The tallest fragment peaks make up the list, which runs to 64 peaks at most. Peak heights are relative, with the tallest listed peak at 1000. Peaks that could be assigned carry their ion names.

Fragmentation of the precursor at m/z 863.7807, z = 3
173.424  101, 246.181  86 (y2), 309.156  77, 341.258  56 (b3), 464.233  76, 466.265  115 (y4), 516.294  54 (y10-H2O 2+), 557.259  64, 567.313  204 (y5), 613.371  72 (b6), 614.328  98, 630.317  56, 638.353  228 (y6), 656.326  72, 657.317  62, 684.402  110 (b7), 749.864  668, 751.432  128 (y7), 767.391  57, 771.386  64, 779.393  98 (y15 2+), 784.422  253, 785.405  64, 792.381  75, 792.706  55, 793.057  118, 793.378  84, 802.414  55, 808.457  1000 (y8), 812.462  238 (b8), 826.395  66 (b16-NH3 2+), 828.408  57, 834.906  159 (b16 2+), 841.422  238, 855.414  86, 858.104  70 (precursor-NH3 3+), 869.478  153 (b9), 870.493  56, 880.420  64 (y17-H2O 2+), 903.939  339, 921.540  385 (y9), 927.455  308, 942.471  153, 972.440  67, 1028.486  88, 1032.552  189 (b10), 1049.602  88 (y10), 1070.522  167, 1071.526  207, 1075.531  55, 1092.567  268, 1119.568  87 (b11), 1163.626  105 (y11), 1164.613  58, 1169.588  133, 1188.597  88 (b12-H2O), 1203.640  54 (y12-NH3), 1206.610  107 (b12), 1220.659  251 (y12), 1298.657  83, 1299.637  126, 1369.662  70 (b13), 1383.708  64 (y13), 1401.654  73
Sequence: KIVNSAAQGYSSYGNQIGLATGYVK
Confidence: almost certain, 99%
Alternatives: none
Modified residues: none
Formula: C115H181N31O37
Error: -1.2 ppm
Cleavages seen: 18 of 24
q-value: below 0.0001
Precursor neutral mass: 2588.320 Da
Probable co-eluting peptide: DKVQAELPPNPPEFTPSEPVGEGR, charge 3, m/z 864.10; its peaks: 614.328 (y6); 784.422 (b7); 927.455 (y9); 1092.567 (b10); 1401.654 (y13)

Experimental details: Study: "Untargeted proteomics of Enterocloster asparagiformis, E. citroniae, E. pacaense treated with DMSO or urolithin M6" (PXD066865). Sample details: material: cell lysate; treatment: vehicle (DMSO); time: 4 h. Protease: trypsin. The spectra were recorded on Orbitrap Fusion.